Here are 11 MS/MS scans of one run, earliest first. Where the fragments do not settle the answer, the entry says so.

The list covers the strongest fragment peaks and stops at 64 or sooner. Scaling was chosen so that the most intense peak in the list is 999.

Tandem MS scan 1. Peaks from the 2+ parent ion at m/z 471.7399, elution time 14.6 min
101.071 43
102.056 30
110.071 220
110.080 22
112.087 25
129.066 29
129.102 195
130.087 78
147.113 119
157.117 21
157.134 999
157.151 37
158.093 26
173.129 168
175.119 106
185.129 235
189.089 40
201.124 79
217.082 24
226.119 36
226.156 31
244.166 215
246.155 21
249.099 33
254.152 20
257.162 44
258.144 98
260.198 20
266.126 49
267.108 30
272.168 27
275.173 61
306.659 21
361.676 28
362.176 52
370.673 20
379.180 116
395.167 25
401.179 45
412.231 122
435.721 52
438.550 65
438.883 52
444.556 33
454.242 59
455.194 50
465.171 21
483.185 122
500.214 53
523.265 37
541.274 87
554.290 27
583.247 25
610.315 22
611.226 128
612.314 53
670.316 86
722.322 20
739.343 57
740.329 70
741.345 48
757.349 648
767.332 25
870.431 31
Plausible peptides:
  ALSEEHQK at M+1, probability 0.99
Modifications: none; Chemical formula: C39H64N12O15
Peaks accounted for:
101.071 43 immonium Q
102.056 30 immonium E
110.071 220 immonium H
110.080 22 unknown
112.087 25 unknown
129.066 29 unknown
129.102 195 y1-H2O
130.087 78 y1-NH3
147.113 119 y1
157.117 21 unknown
157.134 999 a2
157.151 37 unknown
158.093 26 unknown
173.129 168 internal LS-CO
175.119 106 unknown
185.129 235 b2
189.089 40 internal SE-CO
201.124 79 internal LS
217.082 24 internal SE
226.119 36 unknown
226.156 31 unknown
244.166 215 a3
246.155 21 unknown
249.099 33 internal EH-H2O
254.152 20 b3-H2O
257.162 44 y2-H2O
258.144 98 y2-NH3
260.198 20 unknown
266.126 49 internal HQ
267.108 30 internal EH
272.168 27 unknown
275.173 61 y2
306.659 21 unknown
361.676 28 unknown
362.176 52 unknown
370.673 20 unknown
379.180 116 y6++
395.167 25 internal EHQ
401.179 45 unknown
412.231 122 y3
435.721 52 y7++
438.550 65 unknown
438.883 52 unknown
444.556 33 unknown
454.242 59 unknown
455.194 50 unknown
465.171 21 unknown
483.185 122 internal SEEH
500.214 53 unknown
523.265 37 y4-H2O
541.274 87 y4
554.290 27 unknown
583.247 25 unknown
610.315 22 unknown
611.226 128 unknown
612.314 53 unknown
670.316 86 y5
722.322 20 unknown
739.343 57 y6-H2O
740.329 70 y6-NH3
741.345 48 unknown
757.349 648 y6
767.332 25 unknown
870.431 31 y7

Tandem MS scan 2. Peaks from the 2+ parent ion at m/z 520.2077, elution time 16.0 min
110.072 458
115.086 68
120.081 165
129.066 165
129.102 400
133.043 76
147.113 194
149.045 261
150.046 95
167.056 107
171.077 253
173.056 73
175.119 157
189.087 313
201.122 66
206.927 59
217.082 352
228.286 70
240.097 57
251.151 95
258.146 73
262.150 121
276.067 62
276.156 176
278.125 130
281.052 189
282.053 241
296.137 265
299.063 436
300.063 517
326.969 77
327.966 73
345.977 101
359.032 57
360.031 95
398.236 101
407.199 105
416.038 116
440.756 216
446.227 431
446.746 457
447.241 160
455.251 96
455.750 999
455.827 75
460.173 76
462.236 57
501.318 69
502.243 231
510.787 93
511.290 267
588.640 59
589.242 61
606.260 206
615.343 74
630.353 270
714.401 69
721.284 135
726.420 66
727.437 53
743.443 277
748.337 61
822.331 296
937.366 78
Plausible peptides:
  TDTDC(cam)PSDK at M+1, probability 0.99
Modifications: carbamidomethylation on C5; Chemical formula: C39H63N11O20S
Peaks accounted for:
110.072 458 unknown
115.086 68 unknown
120.081 165 unknown
129.066 165 unknown
129.102 400 y1-H2O
133.043 76 immonium C(cam)
147.113 194 y1
149.045 261 unknown
150.046 95 unknown
167.056 107 unknown
171.077 253 unknown
173.056 73 unknown
175.119 157 unknown
189.087 313 a2
201.122 66 unknown
206.927 59 unknown
217.082 352 b2
228.286 70 unknown
240.097 57 unknown
251.151 95 unknown
258.146 73 unknown
262.150 121 unknown
276.067 62 unknown
276.156 176 unknown
278.125 130 unknown
281.052 189 unknown
282.053 241 unknown
296.137 265 unknown
299.063 436 unknown
300.063 517 unknown
326.969 77 unknown
327.966 73 unknown
345.977 101 unknown
359.032 57 unknown
360.031 95 unknown
398.236 101 unknown
407.199 105 unknown
416.038 116 unknown
440.756 216 unknown
446.227 431 y4
446.746 457 unknown
447.241 160 unknown
455.251 96 unknown
455.750 999 unknown
455.827 75 unknown
460.173 76 y8-H2O++
462.236 57 unknown
501.318 69 unknown
502.243 231 unknown
510.787 93 unknown
511.290 267 unknown
588.640 59 unknown
589.242 61 unknown
606.260 206 y5
615.343 74 unknown
630.353 270 unknown
714.401 69 unknown
721.284 135 y6
726.420 66 unknown
727.437 53 unknown
743.443 277 unknown
748.337 61 unknown
822.331 296 y7
937.366 78 y8

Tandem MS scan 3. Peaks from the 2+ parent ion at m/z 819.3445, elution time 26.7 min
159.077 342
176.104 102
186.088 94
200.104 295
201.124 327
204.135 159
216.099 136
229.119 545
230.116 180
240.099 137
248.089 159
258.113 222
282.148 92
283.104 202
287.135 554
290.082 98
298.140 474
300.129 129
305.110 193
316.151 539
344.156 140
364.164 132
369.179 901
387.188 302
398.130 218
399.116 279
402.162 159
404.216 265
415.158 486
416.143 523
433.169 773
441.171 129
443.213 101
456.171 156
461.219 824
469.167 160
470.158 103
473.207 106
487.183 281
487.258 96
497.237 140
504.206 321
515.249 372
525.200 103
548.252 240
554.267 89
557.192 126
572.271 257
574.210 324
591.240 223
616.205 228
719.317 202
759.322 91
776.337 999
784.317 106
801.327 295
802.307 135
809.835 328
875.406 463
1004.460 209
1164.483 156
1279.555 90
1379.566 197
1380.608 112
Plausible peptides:
  QETNC(cam)EVGGNSPC(cam)GK at M+1, probability 0.99
Modifications: carbamidomethylation on C5 and carbamidomethylation on C13; Chemical formula: C62H101N21O27S2
Peaks accounted for:
159.077 342 unknown
176.104 102 unknown
186.088 94 unknown
200.104 295 unknown
201.124 327 unknown
204.135 159 y2
216.099 136 unknown
229.119 545 unknown
230.116 180 a2
240.099 137 b2-H2O
248.089 159 unknown
258.113 222 b2
282.148 92 unknown
283.104 202 unknown
287.135 554 unknown
290.082 98 unknown
298.140 474 unknown
300.129 129 unknown
305.110 193 unknown
316.151 539 unknown
344.156 140 unknown
364.164 132 y3
369.179 901 unknown
387.188 302 unknown
398.130 218 unknown
399.116 279 unknown
402.162 159 unknown
404.216 265 unknown
415.158 486 unknown
416.143 523 unknown
433.169 773 unknown
441.171 129 unknown
443.213 101 unknown
456.171 156 b4-NH3
461.219 824 y4
469.167 160 unknown
470.158 103 unknown
473.207 106 unknown
487.183 281 unknown
487.258 96 unknown
497.237 140 unknown
504.206 321 unknown
515.249 372 unknown
525.200 103 unknown
548.252 240 y5
554.267 89 unknown
557.192 126 unknown
572.271 257 unknown
574.210 324 unknown
591.240 223 unknown
616.205 228 b5-NH3
719.317 202 y7
759.322 91 unknown
776.337 999 y8
784.317 106 unknown
801.327 295 unknown
802.307 135 unknown
809.835 328 precursor-H2O++
875.406 463 y9
1004.460 209 y10
1164.483 156 y11
1279.555 90 unknown
1379.566 197 y13
1380.608 112 unknown

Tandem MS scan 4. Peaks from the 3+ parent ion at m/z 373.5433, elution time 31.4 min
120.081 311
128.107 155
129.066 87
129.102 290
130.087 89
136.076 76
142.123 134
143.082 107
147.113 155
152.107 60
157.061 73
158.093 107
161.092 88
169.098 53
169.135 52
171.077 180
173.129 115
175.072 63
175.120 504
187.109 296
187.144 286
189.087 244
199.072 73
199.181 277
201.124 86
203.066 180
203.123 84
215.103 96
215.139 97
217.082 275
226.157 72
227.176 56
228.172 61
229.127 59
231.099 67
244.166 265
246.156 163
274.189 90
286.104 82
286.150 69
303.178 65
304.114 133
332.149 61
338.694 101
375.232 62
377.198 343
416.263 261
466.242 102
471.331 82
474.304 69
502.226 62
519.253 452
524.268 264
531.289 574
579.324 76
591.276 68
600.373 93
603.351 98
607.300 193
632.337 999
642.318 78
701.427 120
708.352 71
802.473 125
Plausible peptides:
  TDVTTEVKPK at M+1, probability 0.90
Modifications: none; Chemical formula: C48H84N12O18
Peaks accounted for:
120.081 311 unknown
128.107 155 unknown
129.066 87 unknown
129.102 290 y1-H2O
130.087 89 y1-NH3
136.076 76 unknown
142.123 134 unknown
143.082 107 unknown
147.113 155 y1
152.107 60 unknown
157.061 73 unknown
158.093 107 unknown
161.092 88 unknown
169.098 53 unknown
169.135 52 unknown
171.077 180 unknown
173.129 115 unknown
175.072 63 unknown
175.120 504 unknown
187.109 296 unknown
187.144 286 unknown
189.087 244 a2
199.072 73 b2-H2O
199.181 277 unknown
201.124 86 unknown
203.066 180 unknown
203.123 84 unknown
215.103 96 unknown
215.139 97 unknown
217.082 275 b2
226.157 72 y2-H2O
227.176 56 unknown
228.172 61 unknown
229.127 59 unknown
231.099 67 unknown
244.166 265 y2
246.156 163 unknown
274.189 90 unknown
286.104 82 unknown
286.150 69 unknown
303.178 65 unknown
304.114 133 unknown
332.149 61 unknown
338.694 101 unknown
375.232 62 unknown
377.198 343 unknown
416.263 261 unknown
466.242 102 unknown
471.331 82 y4
474.304 69 unknown
502.226 62 unknown
519.253 452 unknown
524.268 264 unknown
531.289 574 unknown
579.324 76 unknown
591.276 68 unknown
600.373 93 y5
603.351 98 unknown
607.300 193 unknown
632.337 999 unknown
642.318 78 unknown
701.427 120 y6
708.352 71 unknown
802.473 125 y7

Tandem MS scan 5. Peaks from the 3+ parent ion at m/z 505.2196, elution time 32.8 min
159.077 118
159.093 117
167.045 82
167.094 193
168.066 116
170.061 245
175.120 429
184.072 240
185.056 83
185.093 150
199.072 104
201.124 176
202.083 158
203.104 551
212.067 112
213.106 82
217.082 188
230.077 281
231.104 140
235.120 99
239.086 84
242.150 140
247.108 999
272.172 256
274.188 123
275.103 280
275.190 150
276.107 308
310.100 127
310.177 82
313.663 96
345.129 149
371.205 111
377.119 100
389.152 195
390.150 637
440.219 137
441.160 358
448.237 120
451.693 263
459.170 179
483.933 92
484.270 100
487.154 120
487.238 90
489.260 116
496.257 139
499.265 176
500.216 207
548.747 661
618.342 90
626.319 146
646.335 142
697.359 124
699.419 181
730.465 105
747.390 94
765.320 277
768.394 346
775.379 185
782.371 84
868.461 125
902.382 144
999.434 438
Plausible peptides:
  TEDAPPHSDDIC(cam)R at M+1, probability 0.99
Modifications: carbamidomethylation on C12; Chemical formula: C60H93N19O25S
Peaks accounted for:
159.077 118 unknown
159.093 117 unknown
167.045 82 unknown
167.094 193 unknown
168.066 116 unknown
170.061 245 unknown
175.120 429 y1
184.072 240 unknown
185.056 83 unknown
185.093 150 unknown
199.072 104 unknown
201.124 176 unknown
202.083 158 unknown
203.104 551 a2
212.067 112 unknown
213.106 82 unknown
217.082 188 unknown
230.077 281 unknown
231.104 140 unknown
235.120 99 unknown
239.086 84 unknown
242.150 140 unknown
247.108 999 unknown
272.172 256 unknown
274.188 123 unknown
275.103 280 unknown
275.190 150 unknown
276.107 308 unknown
310.100 127 unknown
310.177 82 unknown
313.663 96 unknown
345.129 149 unknown
371.205 111 unknown
377.119 100 unknown
389.152 195 internal DIC(cam)
390.150 637 unknown
440.219 137 unknown
441.160 358 unknown
448.237 120 y3
451.693 263 y7++
459.170 179 unknown
483.933 92 unknown
484.270 100 unknown
487.154 120 unknown
487.238 90 unknown
489.260 116 unknown
496.257 139 unknown
499.265 176 unknown
500.216 207 y8++
548.747 661 y9++
618.342 90 unknown
626.319 146 unknown
646.335 142 unknown
697.359 124 unknown
699.419 181 unknown
730.465 105 unknown
747.390 94 unknown
765.320 277 y6
768.394 346 unknown
775.379 185 unknown
782.371 84 unknown
868.461 125 unknown
902.382 144 y7
999.434 438 y8

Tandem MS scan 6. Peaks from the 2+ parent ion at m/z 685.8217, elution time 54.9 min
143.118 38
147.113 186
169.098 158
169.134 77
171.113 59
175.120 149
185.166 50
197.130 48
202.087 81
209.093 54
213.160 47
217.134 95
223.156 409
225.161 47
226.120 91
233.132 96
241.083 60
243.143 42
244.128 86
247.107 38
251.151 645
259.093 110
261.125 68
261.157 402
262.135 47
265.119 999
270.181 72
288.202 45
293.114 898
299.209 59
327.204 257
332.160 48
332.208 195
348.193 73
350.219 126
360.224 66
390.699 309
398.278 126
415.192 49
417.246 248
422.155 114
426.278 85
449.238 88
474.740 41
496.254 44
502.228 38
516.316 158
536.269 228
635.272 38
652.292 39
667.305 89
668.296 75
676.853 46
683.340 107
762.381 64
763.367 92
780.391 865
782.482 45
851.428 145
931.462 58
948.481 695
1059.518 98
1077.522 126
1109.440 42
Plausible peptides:
  YEEPAPFSTSNK at M+1, probability 0.99
Modifications: none; Chemical formula: C61H88N14O22
Peaks accounted for:
143.118 38 unknown
147.113 186 y1
169.098 158 internal PA
169.134 77 unknown
171.113 59 unknown
175.120 149 unknown
185.166 50 unknown
197.130 48 unknown
202.087 81 unknown
209.093 54 unknown
213.160 47 unknown
217.134 95 unknown
223.156 409 unknown
225.161 47 unknown
226.120 91 unknown
233.132 96 unknown
241.083 60 internal EE-H2O
243.143 42 unknown
244.128 86 y2-NH3
247.107 38 unknown
251.151 645 unknown
259.093 110 internal EE
261.125 68 unknown
261.157 402 y2
262.135 47 unknown
265.119 999 a2
270.181 72 unknown
288.202 45 unknown
293.114 898 b2
299.209 59 unknown
327.204 257 unknown
332.160 48 internal PFS
332.208 195 unknown
348.193 73 y3
350.219 126 unknown
360.224 66 unknown
390.699 309 y7++
398.278 126 unknown
415.192 49 unknown
417.246 248 unknown
422.155 114 b3
426.278 85 unknown
449.238 88 y4
474.740 41 y9++
496.254 44 unknown
502.228 38 unknown
516.316 158 unknown
536.269 228 y5
635.272 38 unknown
652.292 39 unknown
667.305 89 unknown
668.296 75 unknown
676.853 46 unknown
683.340 107 y6
762.381 64 y7-H2O
763.367 92 y7-NH3
780.391 865 y7
782.482 45 unknown
851.428 145 y8
931.462 58 y9-NH3
948.481 695 y9
1059.518 98 y10-H2O
1077.522 126 y10
1109.440 42 unknown

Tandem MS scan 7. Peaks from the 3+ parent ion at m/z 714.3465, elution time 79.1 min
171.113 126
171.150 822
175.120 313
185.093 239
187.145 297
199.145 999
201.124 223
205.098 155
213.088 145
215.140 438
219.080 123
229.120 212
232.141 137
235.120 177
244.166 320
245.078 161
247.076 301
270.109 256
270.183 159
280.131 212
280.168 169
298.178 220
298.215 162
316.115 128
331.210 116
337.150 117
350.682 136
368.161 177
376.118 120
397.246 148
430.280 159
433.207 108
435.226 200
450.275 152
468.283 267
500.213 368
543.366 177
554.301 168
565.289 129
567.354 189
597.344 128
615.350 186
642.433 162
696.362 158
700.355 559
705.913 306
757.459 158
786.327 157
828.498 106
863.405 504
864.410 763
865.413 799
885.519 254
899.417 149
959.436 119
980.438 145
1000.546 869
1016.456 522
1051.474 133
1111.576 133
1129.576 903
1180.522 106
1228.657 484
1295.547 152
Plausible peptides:
  DPGATTGGELLLGGSDPAH(cam)YR, probability 0.35
Peaks accounted for:
171.113 126 unknown
171.150 822 unknown
175.120 313 y1
185.093 239 a2
187.145 297 unknown
199.145 999 unknown
201.124 223 unknown
205.098 155 unknown
213.088 145 b2
215.140 438 unknown
219.080 123 unknown
229.120 212 unknown
232.141 137 unknown
235.120 177 unknown
244.166 320 unknown
245.078 161 unknown
247.076 301 unknown
270.109 256 b3
270.183 159 unknown
280.131 212 unknown
280.168 169 unknown
298.178 220 unknown
298.215 162 unknown
316.115 128 unknown
331.210 116 unknown
337.150 117 unknown
350.682 136 y5++
368.161 177 unknown
376.118 120 unknown
397.246 148 unknown
430.280 159 unknown
433.207 108 unknown
435.226 200 unknown
450.275 152 unknown
468.283 267 unknown
500.213 368 unknown
543.366 177 unknown
554.301 168 unknown
565.289 129 unknown
567.354 189 unknown
597.344 128 unknown
615.350 186 unknown
642.433 162 unknown
696.362 158 unknown
700.355 559 y5
705.913 306 unknown
757.459 158 unknown
786.327 157 b9
828.498 106 unknown
863.405 504 unknown
864.410 763 unknown
865.413 799 unknown
885.519 254 unknown
899.417 149 b10
959.436 119 y8
980.438 145 unknown
1000.546 869 unknown
1016.456 522 y9
1051.474 133 unknown
1111.576 133 unknown
1129.576 903 unknown
1180.522 106 unknown
1228.657 484 unknown
1295.547 152 unknown

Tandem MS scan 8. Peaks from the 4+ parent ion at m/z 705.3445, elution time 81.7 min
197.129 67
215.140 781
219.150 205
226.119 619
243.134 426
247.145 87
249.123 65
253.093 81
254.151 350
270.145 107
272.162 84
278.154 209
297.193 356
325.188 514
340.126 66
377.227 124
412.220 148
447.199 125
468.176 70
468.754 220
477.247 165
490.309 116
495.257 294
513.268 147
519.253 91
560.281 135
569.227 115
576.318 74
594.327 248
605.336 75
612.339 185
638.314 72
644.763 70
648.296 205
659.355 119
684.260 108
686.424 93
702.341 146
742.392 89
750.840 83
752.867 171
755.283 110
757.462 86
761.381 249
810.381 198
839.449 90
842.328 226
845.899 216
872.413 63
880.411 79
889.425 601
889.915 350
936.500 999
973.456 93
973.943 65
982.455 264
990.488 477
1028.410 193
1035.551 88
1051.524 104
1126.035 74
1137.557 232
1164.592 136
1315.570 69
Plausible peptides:
  LEPGAVSTVWSADTGASHDPPHDIVMK at M+1, probability 0.99
Modifications: none; Chemical formula: C123H189N33O41S
Peaks accounted for:
197.129 67 unknown
215.140 781 a2
219.150 205 unknown
226.119 619 internal PGA
243.134 426 b2
247.145 87 unknown
249.123 65 unknown
253.093 81 internal HD
254.151 350 unknown
270.145 107 unknown
272.162 84 unknown
278.154 209 y2
297.193 356 unknown
325.188 514 internal PGAV
340.126 66 internal SHD
377.227 124 y3
412.220 148 internal PGAVS
447.199 125 internal HDPP
468.176 70 unknown
468.754 220 y8++
477.247 165 unknown
490.309 116 y4
495.257 294 unknown
513.268 147 internal PGAVST
519.253 91 unknown
560.281 135 internal PPHDI
569.227 115 unknown
576.318 74 unknown
594.327 248 unknown
605.336 75 y5
612.339 185 unknown
638.314 72 y11++
644.763 70 unknown
648.296 205 unknown
659.355 119 internal PPHDIV
684.260 108 unknown
686.424 93 unknown
702.341 146 y13++
742.392 89 y6
750.840 83 unknown
752.867 171 y14++
755.283 110 unknown
757.462 86 unknown
761.381 249 unknown
810.381 198 y15++
839.449 90 y7
842.328 226 unknown
845.899 216 y16++
872.413 63 unknown
880.411 79 y17-H2O++
889.425 601 y17++
889.915 350 unknown
936.500 999 y8
973.456 93 y18-H2O++
973.943 65 y18-NH3++
982.455 264 y18++
990.488 477 unknown
1028.410 193 unknown
1035.551 88 unknown
1051.524 104 y9
1126.035 74 y21++
1137.557 232 unknown
1164.592 136 unknown
1315.570 69 unknown

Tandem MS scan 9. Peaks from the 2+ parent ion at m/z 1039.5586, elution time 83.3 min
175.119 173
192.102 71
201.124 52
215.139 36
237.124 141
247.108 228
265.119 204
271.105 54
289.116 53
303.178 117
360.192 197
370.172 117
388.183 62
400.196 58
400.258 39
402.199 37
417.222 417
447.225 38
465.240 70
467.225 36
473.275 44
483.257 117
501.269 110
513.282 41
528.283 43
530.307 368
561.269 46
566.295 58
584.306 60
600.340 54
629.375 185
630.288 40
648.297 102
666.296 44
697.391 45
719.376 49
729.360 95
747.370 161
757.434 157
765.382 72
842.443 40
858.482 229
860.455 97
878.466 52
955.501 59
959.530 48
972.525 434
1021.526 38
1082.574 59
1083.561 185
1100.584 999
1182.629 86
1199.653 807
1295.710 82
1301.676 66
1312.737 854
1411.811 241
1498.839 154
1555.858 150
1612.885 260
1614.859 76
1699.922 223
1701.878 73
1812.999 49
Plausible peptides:
  YTLSGGSVLVQNTQVINQR at M+1, probability 0.99
Modifications: none; Chemical formula: C89H149N27O30
Peaks accounted for:
175.119 173 y1
192.102 71 unknown
201.124 52 internal LS
215.139 36 internal TL
237.124 141 a2
247.108 228 b2-H2O
265.119 204 b2
271.105 54 unknown
289.116 53 internal SGGS
303.178 117 y2
360.192 197 b3-H2O
370.172 117 unknown
388.183 62 unknown
400.196 58 y3-NH3
400.258 39 unknown
402.199 37 unknown
417.222 417 y3
447.225 38 b4-H2O
465.240 70 b4
467.225 36 unknown
473.275 44 unknown
483.257 117 unknown
501.269 110 unknown
513.282 41 y4-NH3
528.283 43 unknown
530.307 368 y4
561.269 46 b6-H2O
566.295 58 unknown
584.306 60 unknown
600.340 54 unknown
629.375 185 y5
630.288 40 unknown
648.297 102 b7-H2O
666.296 44 unknown
697.391 45 unknown
719.376 49 unknown
729.360 95 unknown
747.370 161 b8-H2O
757.434 157 y6
765.382 72 b8
842.443 40 unknown
858.482 229 y7
860.455 97 b9-H2O
878.466 52 b9
955.501 59 y8-NH3
959.530 48 b10-H2O
972.525 434 y8
1021.526 38 unknown
1082.574 59 y9-H2O
1083.561 185 y9-NH3
1100.584 999 y9
1182.629 86 y10-NH3
1199.653 807 y10
1295.710 82 y11-NH3
1301.676 66 unknown
1312.737 854 y11
1411.811 241 y12
1498.839 154 y13
1555.858 150 y14
1612.885 260 y15
1614.859 76 unknown
1699.922 223 y16
1701.878 73 unknown
1812.999 49 y17

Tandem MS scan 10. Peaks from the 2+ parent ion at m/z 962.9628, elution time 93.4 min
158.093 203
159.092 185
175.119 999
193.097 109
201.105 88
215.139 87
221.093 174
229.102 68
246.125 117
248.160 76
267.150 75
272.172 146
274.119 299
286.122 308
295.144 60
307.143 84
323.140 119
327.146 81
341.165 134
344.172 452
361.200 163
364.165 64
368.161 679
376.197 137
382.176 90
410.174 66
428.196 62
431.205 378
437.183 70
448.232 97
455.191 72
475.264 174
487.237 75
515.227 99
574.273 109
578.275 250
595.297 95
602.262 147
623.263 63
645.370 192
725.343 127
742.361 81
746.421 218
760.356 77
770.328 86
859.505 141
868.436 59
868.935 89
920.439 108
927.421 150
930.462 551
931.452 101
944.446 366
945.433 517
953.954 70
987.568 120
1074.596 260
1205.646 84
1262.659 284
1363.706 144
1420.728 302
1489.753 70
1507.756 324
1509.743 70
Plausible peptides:
  MGPMSGTGMSQLTGIVNSR at M+1, probability 0.99
Modifications: none; Chemical formula: C77H134N24O27S3
Peaks accounted for:
158.093 203 y1-NH3
159.092 185 unknown
175.119 999 y1
193.097 109 unknown
201.105 88 unknown
215.139 87 unknown
221.093 174 unknown
229.102 68 unknown
246.125 117 unknown
248.160 76 unknown
267.150 75 unknown
272.172 146 unknown
274.119 299 unknown
286.122 308 b3
295.144 60 unknown
307.143 84 unknown
323.140 119 unknown
327.146 81 unknown
341.165 134 unknown
344.172 452 unknown
361.200 163 unknown
364.165 64 unknown
368.161 679 unknown
376.197 137 y3
382.176 90 unknown
410.174 66 unknown
428.196 62 unknown
431.205 378 unknown
437.183 70 unknown
448.232 97 unknown
455.191 72 unknown
475.264 174 y4
487.237 75 unknown
515.227 99 unknown
574.273 109 unknown
578.275 250 unknown
595.297 95 unknown
602.262 147 unknown
623.263 63 unknown
645.370 192 y6
725.343 127 unknown
742.361 81 unknown
746.421 218 y7
760.356 77 unknown
770.328 86 unknown
859.505 141 y8
868.436 59 y17++
868.935 89 y17++ isotope
920.439 108 unknown
927.421 150 unknown
930.462 551 unknown
931.452 101 unknown
944.446 366 unknown
945.433 517 unknown
953.954 70 precursor-NH3++
987.568 120 y9
1074.596 260 y10
1205.646 84 y11
1262.659 284 y12
1363.706 144 y13
1420.728 302 y14
1489.753 70 y15-H2O
1507.756 324 y15
1509.743 70 unknown

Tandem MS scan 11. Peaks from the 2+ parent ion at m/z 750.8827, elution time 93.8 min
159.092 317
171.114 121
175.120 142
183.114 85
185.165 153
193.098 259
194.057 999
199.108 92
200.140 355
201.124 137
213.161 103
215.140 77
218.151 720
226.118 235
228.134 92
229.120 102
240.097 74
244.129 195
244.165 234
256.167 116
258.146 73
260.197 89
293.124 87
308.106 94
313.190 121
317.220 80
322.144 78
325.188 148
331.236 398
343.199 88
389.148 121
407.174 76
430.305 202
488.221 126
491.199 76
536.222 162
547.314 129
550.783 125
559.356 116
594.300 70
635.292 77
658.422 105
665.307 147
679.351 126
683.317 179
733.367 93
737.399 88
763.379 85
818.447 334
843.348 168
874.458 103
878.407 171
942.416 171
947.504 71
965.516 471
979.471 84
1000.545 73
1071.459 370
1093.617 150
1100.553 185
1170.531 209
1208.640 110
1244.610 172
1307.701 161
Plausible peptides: no reliable match

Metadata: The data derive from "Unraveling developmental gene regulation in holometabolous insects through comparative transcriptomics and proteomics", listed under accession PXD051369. Organism of origin: Bombyx mori. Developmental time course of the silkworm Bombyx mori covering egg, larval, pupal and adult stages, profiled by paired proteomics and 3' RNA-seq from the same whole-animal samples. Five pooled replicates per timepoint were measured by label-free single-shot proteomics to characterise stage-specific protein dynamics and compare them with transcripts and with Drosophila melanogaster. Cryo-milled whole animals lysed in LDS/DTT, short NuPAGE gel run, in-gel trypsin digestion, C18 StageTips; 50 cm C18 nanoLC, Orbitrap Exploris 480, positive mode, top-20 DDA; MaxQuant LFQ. The sample: material: whole animal; time: pupa, day 3 post-pupation; stage: pupa. Proteolysis: trypsin. The spectra come from Orbitrap Exploris 480, and fragmentation was by HCD.